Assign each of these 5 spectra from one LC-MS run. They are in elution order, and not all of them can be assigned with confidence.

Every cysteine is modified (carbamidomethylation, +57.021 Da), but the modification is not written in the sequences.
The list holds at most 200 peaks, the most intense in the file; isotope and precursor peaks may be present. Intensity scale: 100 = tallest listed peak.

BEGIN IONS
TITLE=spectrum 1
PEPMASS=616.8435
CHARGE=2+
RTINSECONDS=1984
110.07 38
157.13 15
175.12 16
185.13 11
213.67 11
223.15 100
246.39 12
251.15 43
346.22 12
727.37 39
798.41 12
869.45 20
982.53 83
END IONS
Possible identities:
1) HILAAPAPATDR | 0.90
Mass error: +4.2 ppm | Explained intensity: 94% | Bonds covered: 5 of 11 | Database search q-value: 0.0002 | Precursor neutral mass: 1231.672 Da
Matched peaks: [(175.12, "y1 +R"), (727.37, "y7"), (798.41, "y8 +A"), (869.45, "y9 +A"), (982.53, "y10 +L"), (251.15, "b2 +HI"), (346.22, "b3-H2O"), (223.15, "a2"), (157.13, "internal-LA-CO"), (185.13, "internal-LA"), (110.07, "immonium H")]

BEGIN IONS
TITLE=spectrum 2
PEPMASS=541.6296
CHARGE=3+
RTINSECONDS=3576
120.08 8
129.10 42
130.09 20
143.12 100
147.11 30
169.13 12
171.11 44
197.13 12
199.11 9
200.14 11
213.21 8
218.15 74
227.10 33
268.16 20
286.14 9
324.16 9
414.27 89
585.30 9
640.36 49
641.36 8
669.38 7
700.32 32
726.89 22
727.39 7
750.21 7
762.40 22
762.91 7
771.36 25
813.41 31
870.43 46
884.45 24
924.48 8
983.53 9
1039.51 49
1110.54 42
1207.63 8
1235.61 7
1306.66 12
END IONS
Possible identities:
1) VADALREDIPEPVAK | 0.99
Mass error: -0.3 ppm | Explained intensity: 71% | Bonds covered: 9 of 14 | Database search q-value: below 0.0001 | Precursor neutral mass: 1621.867 Da
Matched peaks: [(147.11, "y1 +K"), (218.15, "y2 +A"), (414.27, "y4 +PV"), (640.36, "y6 +PE"), (669.38, "y12²⁺"), (726.89, "y13²⁺ +D"), (762.40, "y14²⁺ +A"), (171.11, "b2 +VA"), (286.14, "b3 +D"), (870.43, "b8"), (1306.66, "b12"), (129.10, "y1-H2O"), (130.09, "y1-NH3"), (200.14, "y2-H2O"), (143.12, "a2"), (169.13, "internal-PV-CO"), (197.13, "internal-PV"), (199.11, "internal-PE-CO"), (227.10, "internal-PE"), (268.16, "internal-PVA"), (324.16, "internal-PEP"), (727.39, "y13²⁺ iso1")]

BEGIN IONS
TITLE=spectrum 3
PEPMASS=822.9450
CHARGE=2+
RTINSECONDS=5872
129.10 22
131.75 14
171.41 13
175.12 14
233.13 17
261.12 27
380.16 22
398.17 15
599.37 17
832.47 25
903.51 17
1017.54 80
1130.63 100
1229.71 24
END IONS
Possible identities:
1) ENATVLNAALMQTLR | 0.90
Mass error: +5.4 ppm | Explained intensity: 67% | Bonds covered: 6 of 14 | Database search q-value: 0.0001 | Precursor neutral mass: 1643.875 Da
Matched peaks: [(175.12, "y1 +R"), (832.47, "y7"), (903.51, "y8 +A"), (1017.54, "y9 +N"), (1130.63, "y10 +L"), (1229.71, "y11 +V"), (398.17, "b4-H2O")]

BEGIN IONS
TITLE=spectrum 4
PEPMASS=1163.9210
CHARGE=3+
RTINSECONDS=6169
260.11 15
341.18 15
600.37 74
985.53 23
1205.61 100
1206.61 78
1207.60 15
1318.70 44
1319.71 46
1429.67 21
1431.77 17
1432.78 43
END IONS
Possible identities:
1) CVEDLKNGQVDAVTTDEAILIGYAAQDPDKLK | 0.60
Precursor neutral mass: 3488.741 Da
Matched peaks: [(600.37, "y5"), (985.53, "y9"), (1205.61, "y11 +GY"), (1318.70, "y12 +I"), (1431.77, "y13 +L"), (260.11, "b2 +CV"), (341.18, "internal-PDK"), (1206.61, "y11 iso1"), (1207.60, "y11 iso2"), (1319.71, "y12 iso1")]

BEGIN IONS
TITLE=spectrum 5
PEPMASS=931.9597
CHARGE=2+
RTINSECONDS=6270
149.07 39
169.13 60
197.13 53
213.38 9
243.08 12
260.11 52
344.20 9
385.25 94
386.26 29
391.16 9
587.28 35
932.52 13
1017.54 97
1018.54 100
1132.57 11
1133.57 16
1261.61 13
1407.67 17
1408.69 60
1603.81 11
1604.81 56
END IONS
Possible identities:
1) MQPVFQDPYGSLDPLR | 0.90
Mass error: +0.8 ppm | Explained intensity: 62% | Bonds covered: 5 of 15 | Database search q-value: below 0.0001 | Precursor neutral mass: 1861.905 Da
Matched peaks: [(385.25, "y3 +PLR"), (1017.54, "y9"), (1132.57, "y10 +D"), (1407.67, "y12 +FQ"), (1603.81, "y14 +PV"), (260.11, "b2 +MQ"), (243.08, "b2-NH3"), (344.20, "internal-PVF"), (391.16, "internal-FQD"), (587.28, "internal-PVFQD"), (386.26, "y3 iso1"), (1018.54, "y9 iso1"), (1133.57, "y10 iso1")]

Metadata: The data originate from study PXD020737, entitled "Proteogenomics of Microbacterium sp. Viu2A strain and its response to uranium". The sample under study is from Microbacterium sp. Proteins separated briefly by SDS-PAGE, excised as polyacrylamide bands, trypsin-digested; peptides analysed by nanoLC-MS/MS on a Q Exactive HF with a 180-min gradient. Experimental condition: strain: Viu2A. Proteins were proteolysed with trypsin. Instrument for these spectra: Q Exactive HF.